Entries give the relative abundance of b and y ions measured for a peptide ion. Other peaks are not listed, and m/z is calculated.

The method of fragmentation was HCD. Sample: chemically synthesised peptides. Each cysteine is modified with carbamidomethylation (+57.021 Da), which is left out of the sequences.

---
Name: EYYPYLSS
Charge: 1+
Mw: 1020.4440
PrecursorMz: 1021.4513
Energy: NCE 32
mz_values: [193.082, 293.113, 306.166, 456.177, 469.229, 553.229, 566.282, 716.293, 729.345, 829.377]
intensity_values: [12, 65, 20, 12, 6, 15, 100, 5, 21, 5]
ion: ["y2", "b2", "y3", "b3", "y4", "b4", "y5", "b5", "y6", "b6"]

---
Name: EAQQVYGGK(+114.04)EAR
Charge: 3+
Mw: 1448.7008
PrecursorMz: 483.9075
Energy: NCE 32
mz_values: [175.119, 201.087, 246.156, 309.172, 329.146, 337.683, 366.193, 375.199, 447.725, 457.204, 497.259, 538.262, 556.273, 561.289, 617.337, 674.358, 731.379, 894.443, 993.511, 1121.570]
intensity_values: [12, 5, 29, 34, 3, 41, 42, 36, 78, 9, 8, 9, 4, 1, 18, 31, 100, 48, 9, 1]
ion: ["y1", "b2", "y2", "y4 2+", "b3", "y5 2+", "y6 2+", "y3", "y7 2+", "b4", "y8 2+", "b9 2+", "b5", "y9 2+", "y4", "y5", "y6", "y7", "y8", "y9"]

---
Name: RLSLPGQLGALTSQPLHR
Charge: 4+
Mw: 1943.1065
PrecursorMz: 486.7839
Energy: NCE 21
mz_values: [175.119, 261.661, 284.184, 312.178, 312.695, 357.224, 376.724, 398.231, 419.730, 433.266, 461.777, 470.309, 476.272, 492.276, 497.296, 511.791, 522.315, 540.301, 596.844, 624.383, 650.373, 660.873, 689.383, 737.405, 737.910, 752.441, 838.453]
intensity_values: [3, 3, 5, 2, 5, 5, 20, 10, 10, 21, 7, 59, 10, 23, 2, 13, 18, 100, 46, 15, 2, 5, 11, 8, 5, 46, 7]
ion: ["y1", "y4 2+", "b5 2+", "y2", "b6 2+", "b3", "b7 2+", "y11 3+", "y7 2+", "b8 2+", "b9 2+", "b4", "y8 2+", "y14 3+", "b10 2+", "y9 2+", "y4", "y10 2+", "y11 2+", "b6", "y5", "y12 2+", "y13 2+", "y6", "y14 2+", "b7", "y7"]

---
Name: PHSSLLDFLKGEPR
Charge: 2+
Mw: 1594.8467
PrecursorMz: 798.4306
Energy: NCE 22
mz_values: [235.119, 272.172, 322.151, 458.236, 522.267, 586.331, 635.351, 681.375, 699.415, 749.904, 750.378, 846.483, 897.446, 961.510, 1010.531, 1074.594, 1138.625, 1274.710, 1324.690, 1361.742]
intensity_values: [86, 100, 11, 43, 23, 20, 23, 43, 9, 58, 60, 45, 8, 29, 16, 36, 30, 13, 90, 66]
ion: ["b2", "y2", "b3", "y4", "b5", "y5", "b6", "y12 2+", "y6", "y13 2+", "b7", "y7", "b8", "y8", "b9", "y9", "b10", "y11", "b12", "y12"]

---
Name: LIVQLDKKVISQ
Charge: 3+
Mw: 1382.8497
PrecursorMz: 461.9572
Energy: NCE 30
mz_values: [147.076, 227.175, 234.108, 347.193, 351.729, 454.302, 465.785, 529.814, 574.356, 579.348, 635.890, 702.451, 817.478, 930.562, 1037.672, 1058.620]
intensity_values: [40, 21, 29, 4, 2, 2, 8, 18, 5, 100, 39, 7, 10, 17, 4, 3]
ion: ["y1", "b2", "y2", "y3", "y6 2+", "b4", "y8 2+", "y9 2+", "y5", "y10 2+", "y11 2+", "y6", "y7", "y8", "b9", "y9"]

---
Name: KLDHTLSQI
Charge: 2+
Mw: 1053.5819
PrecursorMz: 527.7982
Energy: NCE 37
mz_values: [132.102, 242.186, 247.640, 260.160, 298.164, 347.193, 354.706, 357.213, 398.222, 462.251, 494.272, 595.320, 708.404, 795.436, 923.495]
intensity_values: [91, 8, 14, 19, 69, 15, 50, 24, 43, 12, 100, 92, 76, 74, 32]
ion: ["y1", "b2", "b4 2+", "y2", "b5 2+", "y3", "b6 2+", "b3", "b7 2+", "b8 2+", "b4", "b5", "b6", "b7", "b8"]

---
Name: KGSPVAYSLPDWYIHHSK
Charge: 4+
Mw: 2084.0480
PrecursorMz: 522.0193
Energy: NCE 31
mz_values: [137.081, 147.113, 186.124, 234.145, 235.142, 270.661, 273.156, 352.192, 370.208, 371.204, 394.861, 395.708, 452.250, 469.277, 485.748, 508.263, 540.314, 543.262, 591.788, 621.347, 648.330, 691.846, 703.377, 773.378, 784.410, 790.409, 808.896, 903.493, 970.489, 1085.516, 1182.569]
intensity_values: [5, 4, 3, 8, 2, 2, 8, 6, 24, 19, 10, 2, 2, 33, 10, 18, 58, 7, 100, 12, 12, 13, 12, 12, 14, 15, 3, 2, 14, 7, 19]
ion: ["b3 2+", "y1", "b2", "y2", "b5 2+", "b6 2+", "b3", "b7 2+", "b4", "y3", "y9 3+", "b8 2+", "b9 2+", "b5", "y7 2+", "y4", "b6", "y8 2+", "y9 2+", "y5", "y10 2+", "y11 2+", "b7", "y12 2+", "y6", "b8", "y13 2+", "b9", "y7", "y8", "y9"]

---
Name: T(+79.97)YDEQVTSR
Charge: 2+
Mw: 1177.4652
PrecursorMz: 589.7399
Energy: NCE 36
mz_values: [175.119, 262.151, 363.199, 462.267, 590.326, 719.368, 834.395, 997.458]
intensity_values: [17, 10, 31, 30, 45, 100, 69, 40]
ion: ["y1", "y2", "y3", "y4", "y5", "y6", "y7", "y8"]

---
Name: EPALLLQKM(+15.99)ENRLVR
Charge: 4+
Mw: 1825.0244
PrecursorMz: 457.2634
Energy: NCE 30
mz_values: [175.119, 329.211, 354.534, 393.733, 397.221, 434.915, 467.250, 472.610, 510.305, 531.298, 533.984, 551.312, 566.335, 595.327, 651.869, 708.411, 764.953, 800.472]
intensity_values: [9, 18, 4, 3, 5, 53, 13, 100, 39, 27, 71, 7, 4, 36, 29, 18, 1, 3]
ion: ["y1", "y5 2+", "y8 3+", "y6 2+", "y9 3+", "y10 3+", "y7 2+", "y11 3+", "y12 3+", "y8 2+", "y13 3+", "b14 3+", "y14 3+", "y9 2+", "y10 2+", "y11 2+", "y12 2+", "y13 2+"]

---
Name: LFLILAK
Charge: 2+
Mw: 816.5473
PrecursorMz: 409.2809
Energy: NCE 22
mz_values: [147.113, 218.150, 261.160, 331.234, 352.739, 374.244, 444.318, 487.328, 557.402, 704.471]
intensity_values: [3, 5, 34, 8, 2, 5, 15, 2, 100, 37]
ion: ["y1", "y2", "b2", "y3", "y6 2+", "b3", "y4", "b4", "y5", "y6"]